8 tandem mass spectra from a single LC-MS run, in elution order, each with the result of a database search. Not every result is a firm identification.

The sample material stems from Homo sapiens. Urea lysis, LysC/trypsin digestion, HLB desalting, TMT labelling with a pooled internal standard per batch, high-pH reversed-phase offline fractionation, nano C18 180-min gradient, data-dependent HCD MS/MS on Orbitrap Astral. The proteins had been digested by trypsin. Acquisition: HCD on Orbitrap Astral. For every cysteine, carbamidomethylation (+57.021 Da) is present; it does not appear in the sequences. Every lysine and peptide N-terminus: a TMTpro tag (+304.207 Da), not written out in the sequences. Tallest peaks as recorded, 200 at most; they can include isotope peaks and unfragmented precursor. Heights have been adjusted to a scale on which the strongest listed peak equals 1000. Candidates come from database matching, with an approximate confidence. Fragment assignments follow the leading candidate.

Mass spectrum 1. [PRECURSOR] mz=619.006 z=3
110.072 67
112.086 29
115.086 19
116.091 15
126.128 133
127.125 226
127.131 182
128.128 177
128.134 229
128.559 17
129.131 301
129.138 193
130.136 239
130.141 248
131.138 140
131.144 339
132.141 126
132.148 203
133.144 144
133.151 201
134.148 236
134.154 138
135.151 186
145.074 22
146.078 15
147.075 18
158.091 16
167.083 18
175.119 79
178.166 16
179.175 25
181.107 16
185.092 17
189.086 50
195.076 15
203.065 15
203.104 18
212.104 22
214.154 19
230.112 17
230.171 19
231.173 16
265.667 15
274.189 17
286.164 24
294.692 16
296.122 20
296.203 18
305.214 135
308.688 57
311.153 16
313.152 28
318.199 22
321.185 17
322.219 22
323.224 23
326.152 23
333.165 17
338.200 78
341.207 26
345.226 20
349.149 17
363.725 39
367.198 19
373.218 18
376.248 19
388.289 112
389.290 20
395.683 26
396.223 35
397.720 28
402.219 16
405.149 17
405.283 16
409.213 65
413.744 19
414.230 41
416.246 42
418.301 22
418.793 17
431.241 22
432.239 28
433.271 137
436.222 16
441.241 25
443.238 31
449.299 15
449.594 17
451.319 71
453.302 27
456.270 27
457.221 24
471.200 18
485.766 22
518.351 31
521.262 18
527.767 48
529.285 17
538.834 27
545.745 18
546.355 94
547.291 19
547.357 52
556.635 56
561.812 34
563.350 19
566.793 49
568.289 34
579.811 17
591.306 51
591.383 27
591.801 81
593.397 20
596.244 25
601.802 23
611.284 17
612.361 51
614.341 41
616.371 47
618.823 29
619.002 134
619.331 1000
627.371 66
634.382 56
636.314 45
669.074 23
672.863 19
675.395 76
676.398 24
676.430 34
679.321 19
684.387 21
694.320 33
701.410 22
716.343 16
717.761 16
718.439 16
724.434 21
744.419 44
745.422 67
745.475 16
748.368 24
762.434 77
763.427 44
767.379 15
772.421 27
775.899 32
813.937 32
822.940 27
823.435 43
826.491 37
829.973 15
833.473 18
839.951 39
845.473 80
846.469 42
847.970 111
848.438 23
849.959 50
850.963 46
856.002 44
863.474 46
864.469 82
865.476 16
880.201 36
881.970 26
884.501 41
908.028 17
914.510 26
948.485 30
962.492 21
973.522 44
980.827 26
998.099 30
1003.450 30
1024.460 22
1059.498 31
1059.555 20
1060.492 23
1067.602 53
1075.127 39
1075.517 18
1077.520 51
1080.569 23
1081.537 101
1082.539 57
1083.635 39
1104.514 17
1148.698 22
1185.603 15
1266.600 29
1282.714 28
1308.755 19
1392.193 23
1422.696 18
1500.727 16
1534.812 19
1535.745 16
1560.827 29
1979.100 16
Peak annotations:
m/z 451.319: y1
m/z 634.382: y3
m/z 763.427: y4
m/z 864.469: y5
m/z 547.291: y7^2
m/z 433.271: b1
m/z 546.355: b2
m/z 675.395: b3
m/z 762.434: b4
m/z 863.474: b5
m/z 616.371: y3-18
m/z 308.688: y3-18^2
m/z 745.422: y4-18
m/z 744.419: b4-18
m/z 845.473: b5-18
m/z 973.522: b6-18
m/z 405.283: a1
m/z 518.351: a2
m/z 619.002: p^3
m/z 305.214: cleaved tag
m/z 126.128: tag reporter
m/z 127.125: tag reporter
m/z 127.131: tag reporter
m/z 128.128: tag reporter
m/z 128.134: tag reporter
m/z 129.131: tag reporter
m/z 129.138: tag reporter
m/z 130.136: tag reporter
m/z 130.141: tag reporter
m/z 131.138: tag reporter
m/z 131.144: tag reporter
m/z 132.141: tag reporter
m/z 132.148: tag reporter
m/z 133.144: tag reporter
m/z 133.151: tag reporter
m/z 134.148: tag reporter
m/z 134.154: tag reporter
m/z 135.151: tag reporter
m/z 547.357: b2 13C
m/z 676.398: b3 13C
m/z 865.476: y5 13C
Rank 1: QLESTQTES[Dehydrated]NK
Chance of being right: 90%

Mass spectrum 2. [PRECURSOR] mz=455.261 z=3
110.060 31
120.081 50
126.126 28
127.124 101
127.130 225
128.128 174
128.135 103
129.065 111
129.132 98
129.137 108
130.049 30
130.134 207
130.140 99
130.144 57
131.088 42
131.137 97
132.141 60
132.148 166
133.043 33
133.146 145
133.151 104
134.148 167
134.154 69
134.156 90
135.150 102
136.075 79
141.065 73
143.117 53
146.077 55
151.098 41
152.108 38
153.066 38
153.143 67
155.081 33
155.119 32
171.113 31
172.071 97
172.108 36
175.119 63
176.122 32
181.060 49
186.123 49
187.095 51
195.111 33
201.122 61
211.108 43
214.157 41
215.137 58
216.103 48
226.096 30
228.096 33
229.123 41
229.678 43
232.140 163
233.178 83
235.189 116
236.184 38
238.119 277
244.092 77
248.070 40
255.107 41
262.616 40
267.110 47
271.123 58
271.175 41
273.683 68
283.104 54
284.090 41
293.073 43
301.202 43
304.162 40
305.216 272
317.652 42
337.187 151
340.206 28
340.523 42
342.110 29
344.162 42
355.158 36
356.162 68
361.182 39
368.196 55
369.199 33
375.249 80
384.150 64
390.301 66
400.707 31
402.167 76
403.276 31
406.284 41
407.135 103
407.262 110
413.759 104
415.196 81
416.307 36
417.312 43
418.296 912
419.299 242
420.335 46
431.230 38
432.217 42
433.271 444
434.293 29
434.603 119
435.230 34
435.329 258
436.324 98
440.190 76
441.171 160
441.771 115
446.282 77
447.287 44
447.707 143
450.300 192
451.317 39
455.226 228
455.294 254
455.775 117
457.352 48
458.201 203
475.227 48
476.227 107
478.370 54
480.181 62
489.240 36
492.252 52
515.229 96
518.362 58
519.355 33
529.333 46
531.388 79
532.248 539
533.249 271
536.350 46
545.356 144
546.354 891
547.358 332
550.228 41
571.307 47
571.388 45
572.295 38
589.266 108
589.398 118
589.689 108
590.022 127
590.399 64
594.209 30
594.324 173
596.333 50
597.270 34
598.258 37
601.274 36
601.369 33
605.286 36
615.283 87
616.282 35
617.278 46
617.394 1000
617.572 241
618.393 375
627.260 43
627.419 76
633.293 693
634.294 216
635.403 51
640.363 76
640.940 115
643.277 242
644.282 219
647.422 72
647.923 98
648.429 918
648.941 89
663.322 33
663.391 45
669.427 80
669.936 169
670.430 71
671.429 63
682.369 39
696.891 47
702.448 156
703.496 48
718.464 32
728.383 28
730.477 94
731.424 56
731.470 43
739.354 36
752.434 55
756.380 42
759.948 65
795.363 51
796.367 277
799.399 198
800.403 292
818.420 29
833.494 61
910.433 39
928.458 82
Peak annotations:
m/z 175.119: y1
m/z 232.140: y2
m/z 361.182: y3
m/z 475.227: y4
m/z 238.119: y4^2
m/z 532.248: y5
m/z 633.293: y6
m/z 418.296: b1
m/z 546.354: b2
m/z 617.394: b3
m/z 730.477: b4
m/z 344.162: y3-17
m/z 458.201: y4-17
m/z 515.229: y5-17
m/z 615.283: y6-18
m/z 799.399: y8-18
m/z 928.458: y9-17
m/z 529.333: b2-17
m/z 390.301: a1
m/z 518.362: a2
m/z 589.398: a3
m/z 172.071: int(GN)
m/z 215.137: int(LT)
m/z 244.092: int(NE)
m/z 305.216: cleaved tag
m/z 126.126: tag reporter
m/z 127.124: tag reporter
m/z 127.130: tag reporter
m/z 128.128: tag reporter
m/z 128.135: tag reporter
m/z 129.132: tag reporter
m/z 129.137: tag reporter
m/z 130.134: tag reporter
m/z 130.140: tag reporter
m/z 130.144: tag reporter
m/z 131.137: tag reporter
m/z 132.141: tag reporter
m/z 132.148: tag reporter
m/z 133.146: tag reporter
m/z 133.151: tag reporter
m/z 134.148: tag reporter
m/z 134.154: tag reporter
m/z 134.156: tag reporter
m/z 135.150: tag reporter
m/z 419.299: b1 13C
m/z 533.249: y5 13C
m/z 547.358: b2 13C
m/z 590.399: a3 13C
m/z 616.282: y6-18 13C
m/z 618.393: b3 13C
m/z 634.294: y6 13C
m/z 800.403: y8-18 13C
Rank 1: LQALTGNEGR via the M+1 peak
Chance of being right: 99%

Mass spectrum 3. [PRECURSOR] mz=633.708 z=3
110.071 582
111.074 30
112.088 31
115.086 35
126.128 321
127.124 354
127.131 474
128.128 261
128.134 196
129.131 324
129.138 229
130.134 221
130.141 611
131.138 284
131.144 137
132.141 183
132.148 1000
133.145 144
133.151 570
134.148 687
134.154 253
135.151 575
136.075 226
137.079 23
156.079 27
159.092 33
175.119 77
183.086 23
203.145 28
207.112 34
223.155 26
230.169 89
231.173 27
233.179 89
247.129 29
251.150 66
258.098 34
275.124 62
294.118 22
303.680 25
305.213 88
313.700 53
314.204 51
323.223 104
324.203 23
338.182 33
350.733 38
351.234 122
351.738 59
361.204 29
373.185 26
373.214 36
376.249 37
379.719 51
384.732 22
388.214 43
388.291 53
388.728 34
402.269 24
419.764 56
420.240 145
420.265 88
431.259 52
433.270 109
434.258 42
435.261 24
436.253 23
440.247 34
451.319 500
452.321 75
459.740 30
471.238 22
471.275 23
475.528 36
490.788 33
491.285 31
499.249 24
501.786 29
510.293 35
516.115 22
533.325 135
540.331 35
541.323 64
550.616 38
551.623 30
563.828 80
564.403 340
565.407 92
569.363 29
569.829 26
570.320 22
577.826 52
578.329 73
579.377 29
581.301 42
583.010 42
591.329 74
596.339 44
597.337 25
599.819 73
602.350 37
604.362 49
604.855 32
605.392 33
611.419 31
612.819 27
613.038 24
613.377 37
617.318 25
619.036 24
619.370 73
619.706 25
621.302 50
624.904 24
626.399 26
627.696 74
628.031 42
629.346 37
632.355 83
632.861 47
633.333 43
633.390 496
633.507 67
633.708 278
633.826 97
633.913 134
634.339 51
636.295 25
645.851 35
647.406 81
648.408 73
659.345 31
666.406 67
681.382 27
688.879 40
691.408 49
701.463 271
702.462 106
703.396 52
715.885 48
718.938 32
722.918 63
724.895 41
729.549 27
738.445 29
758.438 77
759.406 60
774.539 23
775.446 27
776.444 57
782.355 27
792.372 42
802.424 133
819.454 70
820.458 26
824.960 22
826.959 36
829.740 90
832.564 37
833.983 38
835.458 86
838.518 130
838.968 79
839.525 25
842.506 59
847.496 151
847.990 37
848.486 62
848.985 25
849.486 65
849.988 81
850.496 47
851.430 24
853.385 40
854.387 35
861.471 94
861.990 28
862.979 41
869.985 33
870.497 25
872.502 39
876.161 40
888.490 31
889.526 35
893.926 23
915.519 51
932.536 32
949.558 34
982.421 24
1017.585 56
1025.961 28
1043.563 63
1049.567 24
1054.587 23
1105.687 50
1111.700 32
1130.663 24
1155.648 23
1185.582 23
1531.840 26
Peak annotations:
m/z 451.319: y1
m/z 564.403: y2
m/z 701.463: y3
m/z 351.234: y3^2
m/z 838.518: y4
m/z 419.764: y4^2
m/z 420.240: b1
m/z 533.325: b2
m/z 596.339: y7-18^2
m/z 1043.563: b6-17
m/z 659.345: b8-17^2
m/z 715.885: b9-17^2
m/z 627.696: p-17^3
m/z 949.558: p^2
m/z 110.071: imm. H
m/z 112.088: imm. R-17
m/z 305.213: cleaved tag
m/z 126.128: tag reporter
m/z 127.124: tag reporter
m/z 127.131: tag reporter
m/z 128.128: tag reporter
m/z 128.134: tag reporter
m/z 129.131: tag reporter
m/z 129.138: tag reporter
m/z 130.134: tag reporter
m/z 130.141: tag reporter
m/z 131.138: tag reporter
m/z 131.144: tag reporter
m/z 132.141: tag reporter
m/z 132.148: tag reporter
m/z 133.145: tag reporter
m/z 133.151: tag reporter
m/z 134.148: tag reporter
m/z 134.154: tag reporter
m/z 135.151: tag reporter
m/z 111.074: imm. H 13C
m/z 351.738: y3^2 13C
m/z 420.265: y4^2 13C
m/z 452.321: y1 13C
m/z 565.407: y2 13C
m/z 628.031: p-17^3 13C
m/z 702.462: y3 13C
m/z 839.525: y4 13C
Rank 1: DLREIQ[Deamidated]HHLK via the M+1 peak
Chance of being right: 90%

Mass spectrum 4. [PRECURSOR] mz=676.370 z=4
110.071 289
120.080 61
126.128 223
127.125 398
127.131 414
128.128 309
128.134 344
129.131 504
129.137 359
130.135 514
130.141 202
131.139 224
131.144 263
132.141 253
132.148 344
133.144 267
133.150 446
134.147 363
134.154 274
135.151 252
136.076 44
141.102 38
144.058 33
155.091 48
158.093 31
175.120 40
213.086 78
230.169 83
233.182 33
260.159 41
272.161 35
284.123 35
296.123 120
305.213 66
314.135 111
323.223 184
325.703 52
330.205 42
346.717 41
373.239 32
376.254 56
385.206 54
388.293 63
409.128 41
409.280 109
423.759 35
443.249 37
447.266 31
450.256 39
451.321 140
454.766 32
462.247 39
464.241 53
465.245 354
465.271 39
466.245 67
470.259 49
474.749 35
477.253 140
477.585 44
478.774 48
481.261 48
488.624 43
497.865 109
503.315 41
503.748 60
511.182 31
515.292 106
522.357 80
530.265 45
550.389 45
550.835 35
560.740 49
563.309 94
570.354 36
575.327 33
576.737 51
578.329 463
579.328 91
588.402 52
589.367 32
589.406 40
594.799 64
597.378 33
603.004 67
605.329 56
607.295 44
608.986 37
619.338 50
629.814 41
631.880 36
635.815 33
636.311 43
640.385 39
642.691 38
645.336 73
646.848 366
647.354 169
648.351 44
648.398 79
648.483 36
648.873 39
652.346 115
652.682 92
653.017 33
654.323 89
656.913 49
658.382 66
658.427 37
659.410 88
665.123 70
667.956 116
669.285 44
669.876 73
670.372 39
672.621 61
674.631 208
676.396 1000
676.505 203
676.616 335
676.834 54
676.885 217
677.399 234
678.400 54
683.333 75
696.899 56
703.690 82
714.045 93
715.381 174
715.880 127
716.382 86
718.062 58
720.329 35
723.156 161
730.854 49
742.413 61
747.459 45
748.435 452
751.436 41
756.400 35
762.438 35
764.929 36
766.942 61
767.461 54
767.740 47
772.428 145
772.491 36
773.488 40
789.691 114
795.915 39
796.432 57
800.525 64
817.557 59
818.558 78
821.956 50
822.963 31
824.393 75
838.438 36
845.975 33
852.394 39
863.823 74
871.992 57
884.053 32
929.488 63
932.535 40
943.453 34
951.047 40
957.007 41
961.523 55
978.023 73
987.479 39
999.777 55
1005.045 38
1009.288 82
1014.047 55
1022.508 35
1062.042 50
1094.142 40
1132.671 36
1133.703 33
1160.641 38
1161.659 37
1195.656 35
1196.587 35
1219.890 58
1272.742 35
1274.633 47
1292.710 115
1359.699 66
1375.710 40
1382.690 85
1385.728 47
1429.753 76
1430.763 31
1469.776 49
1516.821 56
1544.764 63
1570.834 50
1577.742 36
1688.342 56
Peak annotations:
m/z 175.120: y1
m/z 817.557: y4
m/z 409.280: y4^2
m/z 1132.671: y7
m/z 1292.710: y8
m/z 646.848: y8^2
m/z 1429.753: y9
m/z 715.381: y9^2
m/z 477.253: y9^3
m/z 871.992: y12^2
m/z 929.488: y13^2
m/z 978.023: y14^2
m/z 652.346: y14^3
m/z 465.245: b1
m/z 578.329: b2
m/z 748.435: b4
m/z 1160.641: b8
m/z 1570.834: b11
m/z 943.453: b14^2
m/z 158.093: y1-17
m/z 589.406: y2-18
m/z 800.525: y4-17
m/z 1005.045: y15-17^2
m/z 284.123: int(APD)
m/z 296.123: int(PDT-18)
m/z 314.135: int(PDT)
m/z 772.491: int(EPIK)
m/z 110.071: imm. H
m/z 305.213: cleaved tag
m/z 126.128: tag reporter
m/z 127.125: tag reporter
m/z 127.131: tag reporter
m/z 128.128: tag reporter
m/z 128.134: tag reporter
m/z 129.131: tag reporter
m/z 129.137: tag reporter
m/z 130.135: tag reporter
m/z 130.141: tag reporter
m/z 131.139: tag reporter
m/z 131.144: tag reporter
m/z 132.141: tag reporter
m/z 132.148: tag reporter
m/z 133.144: tag reporter
m/z 133.150: tag reporter
m/z 134.147: tag reporter
m/z 134.154: tag reporter
m/z 135.151: tag reporter
m/z 466.245: b1 13C
m/z 477.585: y9^3 13C
m/z 579.328: b2 13C
m/z 647.354: y8^2 13C
m/z 652.682: y14^3 13C
m/z 653.017: y14^3 13C2
m/z 715.880: y9^2 13C
m/z 716.382: y9^2 13C2
m/z 1430.763: y9 13C
Rank 1: CIVAPDTVIHCEGEPIKR
Chance of being right: 99%

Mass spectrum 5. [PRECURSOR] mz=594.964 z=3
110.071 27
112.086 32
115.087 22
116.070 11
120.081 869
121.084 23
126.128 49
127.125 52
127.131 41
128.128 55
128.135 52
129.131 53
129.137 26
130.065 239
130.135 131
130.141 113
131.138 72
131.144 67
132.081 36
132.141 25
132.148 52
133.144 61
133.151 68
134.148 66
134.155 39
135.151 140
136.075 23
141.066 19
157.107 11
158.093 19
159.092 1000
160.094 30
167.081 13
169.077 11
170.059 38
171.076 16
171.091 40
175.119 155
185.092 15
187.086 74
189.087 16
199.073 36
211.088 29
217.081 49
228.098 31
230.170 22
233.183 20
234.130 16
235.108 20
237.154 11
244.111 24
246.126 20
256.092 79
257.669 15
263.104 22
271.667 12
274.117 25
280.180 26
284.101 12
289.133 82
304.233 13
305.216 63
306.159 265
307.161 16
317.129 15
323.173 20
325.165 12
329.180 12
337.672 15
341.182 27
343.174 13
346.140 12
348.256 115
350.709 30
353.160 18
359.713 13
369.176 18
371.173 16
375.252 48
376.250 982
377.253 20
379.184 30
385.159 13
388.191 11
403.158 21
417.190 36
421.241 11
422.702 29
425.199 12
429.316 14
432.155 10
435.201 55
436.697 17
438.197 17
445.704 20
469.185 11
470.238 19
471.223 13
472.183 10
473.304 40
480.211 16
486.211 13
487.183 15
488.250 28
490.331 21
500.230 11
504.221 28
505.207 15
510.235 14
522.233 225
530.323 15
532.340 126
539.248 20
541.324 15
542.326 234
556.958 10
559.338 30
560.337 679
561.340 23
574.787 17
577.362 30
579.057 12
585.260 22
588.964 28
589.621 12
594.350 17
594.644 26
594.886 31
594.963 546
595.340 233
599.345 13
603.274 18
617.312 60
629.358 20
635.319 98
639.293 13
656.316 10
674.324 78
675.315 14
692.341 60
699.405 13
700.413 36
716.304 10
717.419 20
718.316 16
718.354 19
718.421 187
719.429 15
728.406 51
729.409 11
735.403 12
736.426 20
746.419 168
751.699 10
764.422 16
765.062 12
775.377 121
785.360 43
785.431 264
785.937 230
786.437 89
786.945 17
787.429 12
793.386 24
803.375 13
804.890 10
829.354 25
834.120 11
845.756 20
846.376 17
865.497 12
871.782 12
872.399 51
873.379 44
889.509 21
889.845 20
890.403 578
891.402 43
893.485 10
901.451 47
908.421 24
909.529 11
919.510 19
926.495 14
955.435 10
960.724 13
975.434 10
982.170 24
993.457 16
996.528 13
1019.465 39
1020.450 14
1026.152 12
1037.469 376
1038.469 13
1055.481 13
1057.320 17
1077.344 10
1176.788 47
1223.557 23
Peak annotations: -
Rank 1: no peptide assigned

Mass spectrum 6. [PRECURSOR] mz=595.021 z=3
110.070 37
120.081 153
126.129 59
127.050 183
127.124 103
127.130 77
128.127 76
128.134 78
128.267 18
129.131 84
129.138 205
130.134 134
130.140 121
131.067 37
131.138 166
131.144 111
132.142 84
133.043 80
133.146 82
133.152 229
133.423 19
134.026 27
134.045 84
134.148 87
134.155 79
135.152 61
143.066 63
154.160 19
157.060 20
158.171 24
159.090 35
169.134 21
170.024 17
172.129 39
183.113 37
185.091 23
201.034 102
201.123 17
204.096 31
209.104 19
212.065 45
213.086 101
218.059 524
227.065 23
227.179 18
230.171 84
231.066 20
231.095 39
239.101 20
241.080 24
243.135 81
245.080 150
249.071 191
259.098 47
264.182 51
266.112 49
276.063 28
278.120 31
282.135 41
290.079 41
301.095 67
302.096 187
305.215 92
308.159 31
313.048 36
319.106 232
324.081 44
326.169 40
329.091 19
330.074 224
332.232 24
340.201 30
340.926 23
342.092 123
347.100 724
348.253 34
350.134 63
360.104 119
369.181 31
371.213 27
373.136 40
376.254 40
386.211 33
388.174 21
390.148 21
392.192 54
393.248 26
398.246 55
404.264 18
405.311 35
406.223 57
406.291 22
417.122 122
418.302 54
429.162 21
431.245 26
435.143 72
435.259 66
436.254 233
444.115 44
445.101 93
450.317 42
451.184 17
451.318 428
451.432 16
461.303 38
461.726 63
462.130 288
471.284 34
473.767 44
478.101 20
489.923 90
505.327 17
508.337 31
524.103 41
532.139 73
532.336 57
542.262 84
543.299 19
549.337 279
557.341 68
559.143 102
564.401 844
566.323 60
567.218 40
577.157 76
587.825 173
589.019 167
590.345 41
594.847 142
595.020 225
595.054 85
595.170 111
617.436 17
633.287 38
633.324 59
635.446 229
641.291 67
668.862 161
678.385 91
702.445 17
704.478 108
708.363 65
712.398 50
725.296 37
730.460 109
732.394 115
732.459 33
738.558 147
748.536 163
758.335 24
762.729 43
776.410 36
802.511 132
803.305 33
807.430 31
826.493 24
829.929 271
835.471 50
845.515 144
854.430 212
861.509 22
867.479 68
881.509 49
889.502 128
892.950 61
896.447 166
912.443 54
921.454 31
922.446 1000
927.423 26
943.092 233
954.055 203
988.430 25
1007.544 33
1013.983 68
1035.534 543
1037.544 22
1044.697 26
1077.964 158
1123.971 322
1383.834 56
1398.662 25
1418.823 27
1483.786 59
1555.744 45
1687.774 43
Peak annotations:
m/z 451.318: y1
m/z 564.401: y2
m/z 635.446: y3
m/z 436.254: b1
m/z 549.337: b2
m/z 678.385: b3
m/z 807.430: b4
m/z 922.446: b5
m/z 1035.534: b6
m/z 1007.544: a6
m/z 589.019: p-18^3
m/z 595.020: p^3
m/z 305.215: cleaved tag
m/z 126.129: tag reporter
m/z 127.124: tag reporter
m/z 127.130: tag reporter
m/z 128.127: tag reporter
m/z 128.134: tag reporter
m/z 129.131: tag reporter
m/z 129.138: tag reporter
m/z 130.134: tag reporter
m/z 130.140: tag reporter
m/z 131.138: tag reporter
m/z 131.144: tag reporter
m/z 132.142: tag reporter
m/z 133.146: tag reporter
m/z 133.152: tag reporter
m/z 134.148: tag reporter
m/z 134.155: tag reporter
m/z 135.152: tag reporter
Rank 1: MLEEDLLALK
Chance of being right: 99%

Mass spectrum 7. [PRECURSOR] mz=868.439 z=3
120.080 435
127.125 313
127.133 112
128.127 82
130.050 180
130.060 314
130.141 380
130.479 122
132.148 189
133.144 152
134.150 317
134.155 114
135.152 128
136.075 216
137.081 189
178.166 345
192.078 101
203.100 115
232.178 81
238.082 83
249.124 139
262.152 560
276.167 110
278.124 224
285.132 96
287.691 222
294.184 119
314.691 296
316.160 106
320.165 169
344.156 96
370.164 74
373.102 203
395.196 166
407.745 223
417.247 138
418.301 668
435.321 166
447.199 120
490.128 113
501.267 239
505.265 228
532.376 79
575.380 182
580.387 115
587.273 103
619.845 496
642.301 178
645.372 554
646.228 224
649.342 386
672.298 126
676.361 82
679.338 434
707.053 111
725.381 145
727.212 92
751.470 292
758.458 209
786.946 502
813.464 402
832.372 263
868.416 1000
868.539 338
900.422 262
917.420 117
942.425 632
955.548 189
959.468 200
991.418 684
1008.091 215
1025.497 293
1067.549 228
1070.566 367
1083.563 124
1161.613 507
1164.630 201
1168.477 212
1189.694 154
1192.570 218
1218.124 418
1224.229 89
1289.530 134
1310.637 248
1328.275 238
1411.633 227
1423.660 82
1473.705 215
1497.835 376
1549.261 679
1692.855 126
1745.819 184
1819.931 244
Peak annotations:
m/z 262.152: y2
m/z 1067.549: y9
m/z 1310.637: y11
m/z 1473.705: y12
m/z 418.301: b1
m/z 1070.566: b16^2
m/z 316.160: y3-17
m/z 447.199: y4-17
m/z 900.422: y16-18^2
m/z 120.080: imm. F
m/z 136.075: imm. Y
m/z 127.125: tag reporter
m/z 127.133: tag reporter
m/z 128.127: tag reporter
m/z 130.141: tag reporter
m/z 132.148: tag reporter
m/z 133.144: tag reporter
m/z 134.150: tag reporter
m/z 134.155: tag reporter
m/z 135.152: tag reporter
Rank 1: LRPDAN[Deamidated]SAYQDTLEFLMASR
Chance of being right: 30%

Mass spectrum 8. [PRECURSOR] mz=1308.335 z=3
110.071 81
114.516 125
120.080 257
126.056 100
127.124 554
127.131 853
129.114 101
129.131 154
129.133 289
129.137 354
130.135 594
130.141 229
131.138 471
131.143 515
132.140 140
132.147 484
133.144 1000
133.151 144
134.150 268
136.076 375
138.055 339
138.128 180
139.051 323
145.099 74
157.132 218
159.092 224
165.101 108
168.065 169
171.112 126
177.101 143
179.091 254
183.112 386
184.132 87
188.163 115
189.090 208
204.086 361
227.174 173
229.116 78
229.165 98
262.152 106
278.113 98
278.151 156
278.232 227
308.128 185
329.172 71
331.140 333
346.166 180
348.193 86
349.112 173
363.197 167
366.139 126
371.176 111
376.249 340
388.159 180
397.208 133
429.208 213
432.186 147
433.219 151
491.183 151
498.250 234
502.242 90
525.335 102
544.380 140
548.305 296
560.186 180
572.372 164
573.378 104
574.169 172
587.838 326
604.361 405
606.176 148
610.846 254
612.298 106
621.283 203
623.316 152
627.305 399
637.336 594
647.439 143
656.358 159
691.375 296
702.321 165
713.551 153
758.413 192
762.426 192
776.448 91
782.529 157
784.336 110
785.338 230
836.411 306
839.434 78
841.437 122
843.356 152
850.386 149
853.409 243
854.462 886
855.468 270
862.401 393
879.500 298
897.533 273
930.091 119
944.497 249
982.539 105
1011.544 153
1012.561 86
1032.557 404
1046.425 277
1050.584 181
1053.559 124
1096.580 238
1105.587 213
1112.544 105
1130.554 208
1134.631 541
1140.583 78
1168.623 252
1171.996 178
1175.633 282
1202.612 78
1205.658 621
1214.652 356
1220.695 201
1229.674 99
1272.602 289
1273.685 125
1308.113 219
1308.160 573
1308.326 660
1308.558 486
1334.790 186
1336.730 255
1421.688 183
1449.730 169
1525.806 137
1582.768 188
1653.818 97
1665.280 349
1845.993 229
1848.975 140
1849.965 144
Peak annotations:
m/z 262.152: y2
m/z 363.197: y3
m/z 627.305: y5
m/z 841.437: y7
m/z 1011.544: y9
m/z 1140.583: y10
m/z 1848.975: y18
m/z 376.249: b1
m/z 572.372: b3
m/z 897.533: b6
m/z 1012.561: b7
m/z 1273.685: b9
m/z 346.166: y3-17
m/z 544.380: a3
m/z 120.080: imm. F
m/z 129.114: imm. R
m/z 136.076: imm. Y
m/z 127.124: tag reporter
m/z 127.131: tag reporter
m/z 129.131: tag reporter
m/z 129.133: tag reporter
m/z 129.137: tag reporter
m/z 130.135: tag reporter
m/z 130.141: tag reporter
m/z 131.138: tag reporter
m/z 131.143: tag reporter
m/z 132.140: tag reporter
m/z 132.147: tag reporter
m/z 133.144: tag reporter
m/z 133.151: tag reporter
m/z 134.150: tag reporter
m/z 573.378: b3 13C
m/z 1849.965: y18 13C
Rank 1: APVPIDDNFCGLDINQPLGGSTPVEGLTLYTTSR via the M+1 peak
Chance of being right: 90%